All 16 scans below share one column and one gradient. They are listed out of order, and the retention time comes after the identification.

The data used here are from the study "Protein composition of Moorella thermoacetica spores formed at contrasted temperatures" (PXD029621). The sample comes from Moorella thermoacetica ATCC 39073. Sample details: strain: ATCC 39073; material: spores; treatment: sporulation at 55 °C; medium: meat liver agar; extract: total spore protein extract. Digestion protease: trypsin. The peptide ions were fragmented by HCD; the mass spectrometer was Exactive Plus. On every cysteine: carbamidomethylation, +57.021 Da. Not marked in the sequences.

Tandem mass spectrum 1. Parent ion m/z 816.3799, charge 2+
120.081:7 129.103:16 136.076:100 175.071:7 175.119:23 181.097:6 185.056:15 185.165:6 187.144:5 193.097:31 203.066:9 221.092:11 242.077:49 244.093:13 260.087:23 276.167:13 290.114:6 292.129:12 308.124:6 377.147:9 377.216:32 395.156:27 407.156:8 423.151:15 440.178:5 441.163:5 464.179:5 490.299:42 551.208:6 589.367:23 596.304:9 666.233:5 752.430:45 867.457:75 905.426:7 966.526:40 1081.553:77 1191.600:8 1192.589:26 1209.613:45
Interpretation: DSGYQDVDYVLTTR
Conf.: confident, 99%
Marked peaks:
mz,ion
136.076,immonium Y
1081.553,y9
867.457,y7
242.077,b3-H2O
1209.613,y10
752.430,y6
490.299,y4
966.526,y8
377.216,y3
193.097,int GY-CO
395.156,a4
1192.589,y10-NH3
589.367,y5
175.119,y1
260.087,b3
423.151,b4
185.056,b2-H2O
244.093,int QD
276.167,y2
292.129,int YQ
221.092,int GY
203.066,b2
596.304,y10-H2O^2+
1191.600,y10-H2O
407.156,int YQD
175.071,a2
551.208,b5
308.124,int SGY
290.114,int SGY-H2O
464.179,int GYQD
666.233,b6
Recorded at 56.0 min

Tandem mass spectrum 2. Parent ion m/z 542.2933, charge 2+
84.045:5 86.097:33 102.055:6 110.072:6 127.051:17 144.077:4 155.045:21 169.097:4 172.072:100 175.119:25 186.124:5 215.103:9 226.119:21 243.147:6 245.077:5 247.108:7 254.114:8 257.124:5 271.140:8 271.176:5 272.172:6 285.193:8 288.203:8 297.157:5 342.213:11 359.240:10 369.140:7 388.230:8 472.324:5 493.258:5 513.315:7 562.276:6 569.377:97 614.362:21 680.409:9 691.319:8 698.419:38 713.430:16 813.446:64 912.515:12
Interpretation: GNVDEPLAIR
Conf.: confident, 99%
Marked peaks:
mz,ion
172.072,b2
569.377,y5
813.446,y7
698.419,y6
86.097,immonium L/I
175.119,y1
155.045,b2-NH3
912.515,y8
342.213,y3-NH3
359.240,y3
680.409,y6-H2O
215.103,int VD
271.140,b3
288.203,y2
285.193,y5^2+
254.114,b3-NH3
369.140,b4-NH3
102.055,immonium E
243.147,a3
472.324,y4
84.045,immonium E-H2O
271.176,y2-NH3
245.077,int DE
144.077,a2
Recorded at 38.9 min

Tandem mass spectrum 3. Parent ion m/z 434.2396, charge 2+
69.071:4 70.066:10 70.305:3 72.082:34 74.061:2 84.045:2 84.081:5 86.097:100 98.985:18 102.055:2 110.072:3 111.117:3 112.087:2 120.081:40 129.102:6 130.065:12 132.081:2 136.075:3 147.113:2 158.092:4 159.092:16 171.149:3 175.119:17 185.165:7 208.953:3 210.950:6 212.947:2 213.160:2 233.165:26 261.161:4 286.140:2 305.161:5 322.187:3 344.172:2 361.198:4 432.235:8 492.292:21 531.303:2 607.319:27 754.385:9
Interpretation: LFDGLFR
Conf.: confident, 99%
Marked peaks:
mz,ion
86.097,immonium L/I
120.081,immonium F
607.319,y5
233.165,a2
492.292,y4
175.119,y1
754.385,y6
305.161,y2-NH3
158.092,y1-NH3
261.161,b2
322.187,y2
286.140,int DGL
112.087,immonium R-NH3
Recorded at 63.5 min

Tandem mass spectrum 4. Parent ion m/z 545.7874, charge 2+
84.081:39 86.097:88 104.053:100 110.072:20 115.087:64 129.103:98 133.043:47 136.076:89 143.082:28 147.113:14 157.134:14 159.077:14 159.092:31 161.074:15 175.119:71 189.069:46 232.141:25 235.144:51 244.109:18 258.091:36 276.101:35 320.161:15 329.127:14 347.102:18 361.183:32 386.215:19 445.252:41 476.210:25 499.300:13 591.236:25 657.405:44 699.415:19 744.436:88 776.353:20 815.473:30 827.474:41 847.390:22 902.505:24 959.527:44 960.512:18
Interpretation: MGSASIVNVGR
Conf.: confident, 99%
Marked peaks:
mz,ion
104.053,immonium M
744.436,y7
86.097,immonium L/I
175.119,y1
189.069,b2
959.527,y10
657.405,y6
445.252,y4
258.091,b3-H2O
276.101,b3
815.473,y8
232.141,y2
902.505,y9
161.074,a2
159.077,int SA
329.127,b4-H2O
Probable second peptide in the scan: AACEGWLAGKDDADR, charge 3, m/z 545.58; its peaks: b2 143.082, y3 361.183, y4 476.210, y5 591.236, y7 776.353, y8 847.390
Recorded at 35.1 min

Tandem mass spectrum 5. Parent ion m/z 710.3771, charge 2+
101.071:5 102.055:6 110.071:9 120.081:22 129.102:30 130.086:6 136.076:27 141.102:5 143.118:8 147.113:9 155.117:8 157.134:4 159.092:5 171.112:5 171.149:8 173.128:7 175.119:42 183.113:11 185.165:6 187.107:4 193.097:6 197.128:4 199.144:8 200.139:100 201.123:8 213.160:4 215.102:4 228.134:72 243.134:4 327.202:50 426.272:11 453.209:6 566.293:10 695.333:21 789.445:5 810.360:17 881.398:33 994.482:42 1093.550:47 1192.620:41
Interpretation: NIVVLADEIYDR
Conf.: confident, 99%
Marked peaks:
mz,ion
200.139,a2
228.134,b2
327.202,b3
1093.550,y9
175.119,y1
994.482,y8
1192.620,y10
881.398,y7
136.076,immonium Y
695.333,y5
810.360,y6
426.272,b4
566.293,y4
199.144,int VV
171.149,int VV-CO
185.165,int IV-CO
453.209,y3
102.055,immonium E
213.160,int IV
243.134,int EI
Recorded at 63.4 min

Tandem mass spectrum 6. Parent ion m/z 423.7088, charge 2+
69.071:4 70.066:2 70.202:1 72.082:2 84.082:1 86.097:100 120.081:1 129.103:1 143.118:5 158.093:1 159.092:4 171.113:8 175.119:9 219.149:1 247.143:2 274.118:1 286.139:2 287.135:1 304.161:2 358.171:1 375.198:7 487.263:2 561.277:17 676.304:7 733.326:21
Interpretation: IGDWAER
Conf.: confident, 99%
Marked peaks:
mz,ion
86.097,immonium L/I
733.326,y6
561.277,y4
175.119,y1
171.113,b2
375.198,y3
676.304,y5
143.118,a2
159.092,immonium W
286.139,b3
304.161,y2
358.171,y3-NH3
287.135,y2-NH3
158.093,y1-NH3
Recorded at 31.3 min

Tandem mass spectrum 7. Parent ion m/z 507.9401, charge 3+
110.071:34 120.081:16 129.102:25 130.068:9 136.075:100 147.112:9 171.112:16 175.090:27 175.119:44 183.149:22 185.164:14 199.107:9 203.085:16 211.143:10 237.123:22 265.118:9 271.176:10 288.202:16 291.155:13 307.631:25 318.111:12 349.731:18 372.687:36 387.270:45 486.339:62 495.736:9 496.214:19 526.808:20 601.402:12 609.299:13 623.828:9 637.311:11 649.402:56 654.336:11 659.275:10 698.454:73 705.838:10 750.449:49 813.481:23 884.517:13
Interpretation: HKDDIYTYVVLR
Conf.: confident, 99%
Marked peaks:
mz,ion
136.075,immonium Y
486.339,y4
649.402,y5
750.449,y6
387.270,y3
175.119,y1
110.071,immonium H
237.123,int YT-CO
496.214,b4
288.202,y2
609.299,b5
271.176,y2-NH3
265.118,int YT
Probable second peptide in the scan: MADPTVILR, charge 2, m/z 508.29; its peaks: b2 203.085, b3 318.111, y5 601.402, y6 698.454, y7 813.481, y8 884.517
Recorded at 47.0 min

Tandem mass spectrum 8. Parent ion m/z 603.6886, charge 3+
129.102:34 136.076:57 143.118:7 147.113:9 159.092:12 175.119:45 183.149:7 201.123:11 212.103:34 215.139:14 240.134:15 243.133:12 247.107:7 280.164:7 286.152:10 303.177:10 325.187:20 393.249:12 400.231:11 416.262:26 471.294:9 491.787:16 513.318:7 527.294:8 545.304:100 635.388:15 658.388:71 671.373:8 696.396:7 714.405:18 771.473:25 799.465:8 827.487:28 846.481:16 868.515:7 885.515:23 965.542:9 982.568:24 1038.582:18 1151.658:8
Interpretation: IKETLELPNLIEIQR
Conf.: confident, 98%
Marked peaks:
mz,ion
545.304,y4
658.388,y5
175.119,y1
212.103,int PN
827.487,b7
416.262,y3
771.473,y6
982.568,y8
885.515,y7
325.187,int LPN
714.405,b6
1038.582,b9
491.787,y8^2+
215.139,int TL
243.133,int LE
286.152,y2-NH3
303.177,y2
965.542,y8-NH3
527.294,y4-H2O
1151.658,b10
696.396,b6-H2O
Recorded at 64.2 min

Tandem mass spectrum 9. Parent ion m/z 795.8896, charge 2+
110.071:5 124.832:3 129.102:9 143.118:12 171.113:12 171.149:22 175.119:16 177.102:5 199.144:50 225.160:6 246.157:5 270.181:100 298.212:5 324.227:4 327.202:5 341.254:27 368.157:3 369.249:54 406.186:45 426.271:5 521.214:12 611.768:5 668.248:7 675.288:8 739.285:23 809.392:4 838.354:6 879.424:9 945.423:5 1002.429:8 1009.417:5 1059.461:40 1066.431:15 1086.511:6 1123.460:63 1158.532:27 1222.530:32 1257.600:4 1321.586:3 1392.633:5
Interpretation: VVAVVGGGNVAM[+15.9949]DCAR
Conf.: confident, 99%
Marked peaks:
mz,ion
270.181,b3
1123.460,y11
369.249,b4
199.144,b2
406.186,y3
1059.461,y11-CH4SO
1222.530,y12
341.254,a4
1158.532,y12-CH4SO
739.285,y6
171.149,a2
175.119,y1
1066.431,y10
143.118,int VA-CO
171.113,int VA
521.214,y4
675.288,y6-CH4SO
668.248,y5
838.354,y7
611.768,y12^2+
1392.633,y14
1009.417,y9
246.157,y2
327.202,int AVVG
945.423,y9-CH4SO
1257.600,y13-CH4SO
1321.586,y13
Recorded at 32.0 min

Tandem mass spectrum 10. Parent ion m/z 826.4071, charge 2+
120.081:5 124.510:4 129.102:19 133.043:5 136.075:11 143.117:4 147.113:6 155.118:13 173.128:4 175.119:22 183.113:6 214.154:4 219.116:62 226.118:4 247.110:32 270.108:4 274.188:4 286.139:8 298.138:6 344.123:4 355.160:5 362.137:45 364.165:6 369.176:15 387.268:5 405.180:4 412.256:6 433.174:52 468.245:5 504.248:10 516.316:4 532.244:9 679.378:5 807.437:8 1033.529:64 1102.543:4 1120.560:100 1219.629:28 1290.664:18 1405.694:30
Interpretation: M[+15.9949]VDAVSPEQYEIVR
Conf.: confident, 99%
Marked peaks:
mz,ion
1120.560,y9
1033.529,y8
219.116,a2
433.174,b4
362.137,b3
247.110,b2
1405.694,y12
1219.629,y10
175.119,y1
1290.664,y11
369.176,b4-CH4SO
136.075,immonium Y
504.248,a5
532.244,b5
807.437,y6
286.139,int VDA
298.138,b3-CH4SO
183.113,b2-CH4SO
468.245,b5-CH4SO
387.268,y3
679.378,y5
355.160,int PEQ
405.180,a4
274.188,y2
1102.543,y9-H2O
344.123,b3-H2O
516.316,y4
Recorded at 47.8 min

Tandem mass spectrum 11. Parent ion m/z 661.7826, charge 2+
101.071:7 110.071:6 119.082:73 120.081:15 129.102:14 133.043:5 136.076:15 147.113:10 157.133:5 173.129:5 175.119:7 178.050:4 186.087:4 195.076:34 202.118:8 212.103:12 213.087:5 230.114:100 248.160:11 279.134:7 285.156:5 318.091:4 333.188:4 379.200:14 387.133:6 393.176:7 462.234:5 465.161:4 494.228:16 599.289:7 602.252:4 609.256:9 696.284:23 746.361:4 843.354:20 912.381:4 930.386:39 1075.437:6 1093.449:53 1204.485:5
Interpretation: TQYSFSDDMTK
Conf.: confident, 99%
Marked peaks:
mz,ion
230.114,b2
1093.449,y9
930.386,y8
696.284,y6
843.354,y7
494.228,y4
136.076,immonium Y
120.081,immonium F
129.102,y1-H2O
379.200,y3
212.103,b2-H2O
248.160,y2
147.113,y1
609.256,y5
202.118,a2
393.176,b3
101.071,immonium Q
1075.437,y9-H2O
213.087,b2-NH3
1204.485,y10-NH3
602.252,y10-H2O^2+
465.161,int FSDD
318.091,int SDD
912.381,y8-H2O
Recorded at 38.7 min

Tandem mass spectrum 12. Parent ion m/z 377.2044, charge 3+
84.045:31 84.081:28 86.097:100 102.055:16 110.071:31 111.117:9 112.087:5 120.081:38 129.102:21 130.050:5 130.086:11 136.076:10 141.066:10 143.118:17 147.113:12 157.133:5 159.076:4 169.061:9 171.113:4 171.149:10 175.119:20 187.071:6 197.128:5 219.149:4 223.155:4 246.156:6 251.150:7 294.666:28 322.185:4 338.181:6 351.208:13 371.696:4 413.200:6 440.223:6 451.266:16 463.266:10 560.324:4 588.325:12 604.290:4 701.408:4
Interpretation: EGELLHLYR
Conf.: confident, 99%
Marked peaks:
mz,ion
86.097,immonium L/I
84.045,immonium E-H2O
110.071,immonium H
294.666,y4^2+
175.119,y1
451.266,y3
102.055,a1
351.208,y5^2+
588.325,y4
136.076,immonium Y
463.266,y7-H2O^2+
169.061,b2-H2O
251.150,int LH
338.181,y2
187.071,b2
112.087,immonium R-NH3
159.076,a2
223.155,int LH-CO
701.408,y5
Recorded at 44.4 min

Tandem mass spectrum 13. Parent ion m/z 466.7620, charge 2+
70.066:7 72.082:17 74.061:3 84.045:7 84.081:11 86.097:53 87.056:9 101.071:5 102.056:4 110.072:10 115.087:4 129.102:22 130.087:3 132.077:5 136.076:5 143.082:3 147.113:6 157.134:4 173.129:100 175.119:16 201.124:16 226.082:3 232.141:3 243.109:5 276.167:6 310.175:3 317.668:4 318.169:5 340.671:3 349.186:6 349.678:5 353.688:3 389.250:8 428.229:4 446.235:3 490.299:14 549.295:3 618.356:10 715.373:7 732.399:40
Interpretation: SINQTLTR
Conf.: confident, 99%
Marked peaks:
mz,ion
173.129,a2
86.097,immonium L/I
732.399,y6
201.124,b2
175.119,y1
490.299,y4
618.356,y5
87.056,immonium N
389.250,y3
715.373,y6-NH3
84.045,immonium Q-NH3
276.167,y2
243.109,int NQ
101.071,immonium Q
74.061,immonium T
Recorded at 22.2 min

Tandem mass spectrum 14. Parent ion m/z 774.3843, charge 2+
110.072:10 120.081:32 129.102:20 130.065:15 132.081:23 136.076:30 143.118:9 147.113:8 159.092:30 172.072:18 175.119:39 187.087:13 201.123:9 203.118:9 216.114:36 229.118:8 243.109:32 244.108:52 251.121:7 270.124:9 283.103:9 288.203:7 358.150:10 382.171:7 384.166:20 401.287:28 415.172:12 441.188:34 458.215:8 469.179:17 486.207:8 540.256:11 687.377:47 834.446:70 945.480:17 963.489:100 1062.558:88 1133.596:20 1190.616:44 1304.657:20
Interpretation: GWNGAVEFGNDLIR
Conf.: confident, 99%
Marked peaks:
mz,ion
963.489,y8
1062.558,y9
834.446,y7
244.108,b2
687.377,y6
1190.616,y11
175.119,y1
216.114,a2
243.109,int NGA
120.081,immonium F
159.092,immonium W
401.287,y3
1304.657,y12
1133.596,y10
172.072,int NG
945.480,y8-H2O
469.179,b5-NH3
415.172,b4
358.150,b3
201.123,int VE-CO
458.215,a5
229.118,int VE
486.207,b5
288.203,y2
Recorded at 64.1 min

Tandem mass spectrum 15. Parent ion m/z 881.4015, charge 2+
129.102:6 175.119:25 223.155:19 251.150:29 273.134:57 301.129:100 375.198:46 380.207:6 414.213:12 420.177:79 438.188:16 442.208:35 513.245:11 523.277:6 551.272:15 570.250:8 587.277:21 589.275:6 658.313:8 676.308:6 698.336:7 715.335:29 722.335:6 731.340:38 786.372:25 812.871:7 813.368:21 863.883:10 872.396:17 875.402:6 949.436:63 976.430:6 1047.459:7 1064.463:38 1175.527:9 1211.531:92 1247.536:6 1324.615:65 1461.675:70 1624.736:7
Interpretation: HYHLFDYAGAPDAER
Conf.: confident, 99%
Marked peaks:
mz,ion
301.129,b2
1211.531,y11
420.177,b3-H2O
1461.675,y13
1324.615,y12
949.436,y9
273.134,a2
375.198,y3
1064.463,y10
731.340,y13^2+
251.150,int HL
715.335,y7
786.372,y8
175.119,y1
813.368,b6
587.277,y5
223.155,int HL-CO
872.396,precursor-H2O^2+
438.188,b3
551.272,b4
414.213,int YHL
513.245,int HLFD
1175.527,b10
570.250,y5-NH3
658.313,y6
698.336,b5
812.871,y14^2+
1624.736,y14
1047.459,b8
722.335,y13-H2O^2+
976.430,b7
523.277,a4
Recorded at 43.6 min

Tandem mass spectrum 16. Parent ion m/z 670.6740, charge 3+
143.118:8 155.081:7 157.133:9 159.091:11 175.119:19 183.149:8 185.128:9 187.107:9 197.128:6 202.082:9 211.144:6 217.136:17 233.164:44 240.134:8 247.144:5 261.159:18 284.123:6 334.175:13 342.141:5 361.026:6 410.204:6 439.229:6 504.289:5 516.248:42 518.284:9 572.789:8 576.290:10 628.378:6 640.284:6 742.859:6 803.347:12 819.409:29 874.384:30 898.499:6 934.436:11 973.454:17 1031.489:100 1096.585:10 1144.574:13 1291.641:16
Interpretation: LFNSASVFLPDGSVHTYR
Conf.: confident, 99%
Marked peaks:
mz,ion
1031.489,y9
233.164,a2
516.248,y9^2+
819.409,y7
175.119,y1
261.159,b2
1291.641,y11
1144.574,y10
334.175,int SVF
934.436,y8
576.290,y4
202.082,int NS
187.107,int SV
183.149,int LP-CO
572.789,y10^2+
211.144,int LP
439.229,y3
410.204,y7^2+
247.144,int VF
Recorded at 59.0 min